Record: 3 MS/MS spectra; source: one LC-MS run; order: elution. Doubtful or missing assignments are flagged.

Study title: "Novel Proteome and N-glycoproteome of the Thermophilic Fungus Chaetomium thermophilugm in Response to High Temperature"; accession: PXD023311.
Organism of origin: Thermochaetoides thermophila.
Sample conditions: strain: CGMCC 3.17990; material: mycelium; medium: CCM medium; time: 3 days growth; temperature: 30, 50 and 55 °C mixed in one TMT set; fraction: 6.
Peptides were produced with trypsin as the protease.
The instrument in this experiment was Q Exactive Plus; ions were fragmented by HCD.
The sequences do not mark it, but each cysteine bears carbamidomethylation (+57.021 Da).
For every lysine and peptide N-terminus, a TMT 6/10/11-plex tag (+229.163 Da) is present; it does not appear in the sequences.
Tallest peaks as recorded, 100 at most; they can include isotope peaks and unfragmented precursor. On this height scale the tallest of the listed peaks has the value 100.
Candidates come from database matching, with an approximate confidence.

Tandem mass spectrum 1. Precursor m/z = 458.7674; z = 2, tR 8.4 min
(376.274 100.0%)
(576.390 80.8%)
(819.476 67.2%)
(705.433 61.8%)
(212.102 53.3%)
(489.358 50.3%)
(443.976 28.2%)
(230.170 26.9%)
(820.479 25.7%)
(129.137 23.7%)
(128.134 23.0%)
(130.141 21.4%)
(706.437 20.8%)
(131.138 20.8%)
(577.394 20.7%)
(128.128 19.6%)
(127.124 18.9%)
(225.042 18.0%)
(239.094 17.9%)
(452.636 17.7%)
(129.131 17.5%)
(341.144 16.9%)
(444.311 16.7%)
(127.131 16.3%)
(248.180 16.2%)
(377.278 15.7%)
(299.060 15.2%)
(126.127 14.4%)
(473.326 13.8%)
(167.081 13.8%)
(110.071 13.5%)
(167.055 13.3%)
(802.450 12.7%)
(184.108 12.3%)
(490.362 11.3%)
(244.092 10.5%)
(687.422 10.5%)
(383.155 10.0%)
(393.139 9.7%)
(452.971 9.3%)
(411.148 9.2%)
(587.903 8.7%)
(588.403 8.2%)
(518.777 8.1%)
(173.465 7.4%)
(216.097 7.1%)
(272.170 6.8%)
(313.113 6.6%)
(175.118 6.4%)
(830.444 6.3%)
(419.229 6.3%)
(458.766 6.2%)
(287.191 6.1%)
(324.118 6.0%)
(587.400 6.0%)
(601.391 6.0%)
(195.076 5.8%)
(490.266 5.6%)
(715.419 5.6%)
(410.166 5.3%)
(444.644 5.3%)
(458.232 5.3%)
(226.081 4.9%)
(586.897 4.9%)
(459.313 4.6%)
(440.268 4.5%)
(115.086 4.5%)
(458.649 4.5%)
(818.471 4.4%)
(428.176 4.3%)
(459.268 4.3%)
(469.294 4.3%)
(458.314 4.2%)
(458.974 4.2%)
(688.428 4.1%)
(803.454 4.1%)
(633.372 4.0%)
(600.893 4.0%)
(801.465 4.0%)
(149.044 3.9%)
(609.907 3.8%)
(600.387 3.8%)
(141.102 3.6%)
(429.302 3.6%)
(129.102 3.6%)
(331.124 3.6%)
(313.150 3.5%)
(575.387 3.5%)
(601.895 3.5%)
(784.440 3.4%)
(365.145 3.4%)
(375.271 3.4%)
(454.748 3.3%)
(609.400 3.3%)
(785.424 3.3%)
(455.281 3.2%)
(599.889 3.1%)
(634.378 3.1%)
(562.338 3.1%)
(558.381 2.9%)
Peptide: unidentified

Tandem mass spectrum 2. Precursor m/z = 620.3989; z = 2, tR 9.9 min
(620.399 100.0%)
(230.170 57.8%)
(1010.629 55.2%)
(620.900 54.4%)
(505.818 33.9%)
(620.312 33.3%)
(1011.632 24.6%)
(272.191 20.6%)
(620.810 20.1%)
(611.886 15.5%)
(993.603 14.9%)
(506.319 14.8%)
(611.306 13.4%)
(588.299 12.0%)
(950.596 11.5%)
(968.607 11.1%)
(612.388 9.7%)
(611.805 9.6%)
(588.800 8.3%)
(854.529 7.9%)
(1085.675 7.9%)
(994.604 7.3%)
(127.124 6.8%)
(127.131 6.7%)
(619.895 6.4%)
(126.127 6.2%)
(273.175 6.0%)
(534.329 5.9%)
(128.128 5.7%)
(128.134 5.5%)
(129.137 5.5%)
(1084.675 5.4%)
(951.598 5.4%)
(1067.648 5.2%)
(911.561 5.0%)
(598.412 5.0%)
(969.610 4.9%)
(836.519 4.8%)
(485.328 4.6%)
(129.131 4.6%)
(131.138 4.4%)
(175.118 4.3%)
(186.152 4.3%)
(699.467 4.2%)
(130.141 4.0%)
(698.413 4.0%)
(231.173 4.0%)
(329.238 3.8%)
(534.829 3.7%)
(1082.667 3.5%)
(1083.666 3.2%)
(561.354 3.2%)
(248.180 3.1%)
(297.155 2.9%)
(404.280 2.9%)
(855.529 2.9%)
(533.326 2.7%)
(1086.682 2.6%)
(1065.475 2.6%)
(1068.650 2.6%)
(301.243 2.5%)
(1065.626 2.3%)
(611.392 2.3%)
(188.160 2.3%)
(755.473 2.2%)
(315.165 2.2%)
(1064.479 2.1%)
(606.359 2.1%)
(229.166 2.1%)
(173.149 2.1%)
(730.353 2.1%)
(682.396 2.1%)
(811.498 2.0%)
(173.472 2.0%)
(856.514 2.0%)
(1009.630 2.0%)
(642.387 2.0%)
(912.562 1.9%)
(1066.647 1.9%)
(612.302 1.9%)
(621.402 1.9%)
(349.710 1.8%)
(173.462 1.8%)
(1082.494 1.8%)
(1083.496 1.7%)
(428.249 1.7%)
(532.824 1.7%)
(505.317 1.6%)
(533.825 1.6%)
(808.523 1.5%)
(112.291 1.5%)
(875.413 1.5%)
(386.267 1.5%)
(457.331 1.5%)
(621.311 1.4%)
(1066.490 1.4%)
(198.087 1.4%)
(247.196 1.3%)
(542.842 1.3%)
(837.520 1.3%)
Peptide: not identified

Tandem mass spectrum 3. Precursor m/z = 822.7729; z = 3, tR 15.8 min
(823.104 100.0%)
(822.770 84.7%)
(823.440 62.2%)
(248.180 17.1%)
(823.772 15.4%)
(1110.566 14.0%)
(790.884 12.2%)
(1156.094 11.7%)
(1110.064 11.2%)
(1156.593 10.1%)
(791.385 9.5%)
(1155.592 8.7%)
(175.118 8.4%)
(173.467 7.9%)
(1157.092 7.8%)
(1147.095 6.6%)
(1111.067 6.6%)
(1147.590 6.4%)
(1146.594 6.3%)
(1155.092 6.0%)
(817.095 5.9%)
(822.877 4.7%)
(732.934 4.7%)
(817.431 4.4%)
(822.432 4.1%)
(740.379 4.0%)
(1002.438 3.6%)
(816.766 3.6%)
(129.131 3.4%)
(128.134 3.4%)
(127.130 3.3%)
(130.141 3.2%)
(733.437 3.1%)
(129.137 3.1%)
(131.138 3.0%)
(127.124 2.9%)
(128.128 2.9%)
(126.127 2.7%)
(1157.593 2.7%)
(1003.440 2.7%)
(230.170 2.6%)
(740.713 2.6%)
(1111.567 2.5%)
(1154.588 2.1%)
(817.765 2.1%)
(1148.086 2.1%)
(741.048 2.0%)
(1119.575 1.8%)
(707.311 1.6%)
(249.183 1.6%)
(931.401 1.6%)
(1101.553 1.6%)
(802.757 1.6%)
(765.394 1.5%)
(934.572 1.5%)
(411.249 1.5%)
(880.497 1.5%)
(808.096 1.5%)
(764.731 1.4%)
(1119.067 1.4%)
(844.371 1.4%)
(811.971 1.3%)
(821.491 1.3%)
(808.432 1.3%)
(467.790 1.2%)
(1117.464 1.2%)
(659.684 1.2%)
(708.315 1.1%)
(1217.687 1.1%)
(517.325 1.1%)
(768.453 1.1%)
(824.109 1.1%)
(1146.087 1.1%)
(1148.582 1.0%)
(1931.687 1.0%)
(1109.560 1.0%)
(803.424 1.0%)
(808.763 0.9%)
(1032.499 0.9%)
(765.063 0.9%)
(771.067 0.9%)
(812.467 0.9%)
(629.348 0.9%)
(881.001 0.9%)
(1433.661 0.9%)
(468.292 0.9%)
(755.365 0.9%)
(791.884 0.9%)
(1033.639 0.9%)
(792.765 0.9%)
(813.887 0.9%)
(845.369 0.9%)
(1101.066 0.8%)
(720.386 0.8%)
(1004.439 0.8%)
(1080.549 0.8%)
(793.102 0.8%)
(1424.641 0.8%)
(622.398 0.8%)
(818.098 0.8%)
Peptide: unidentified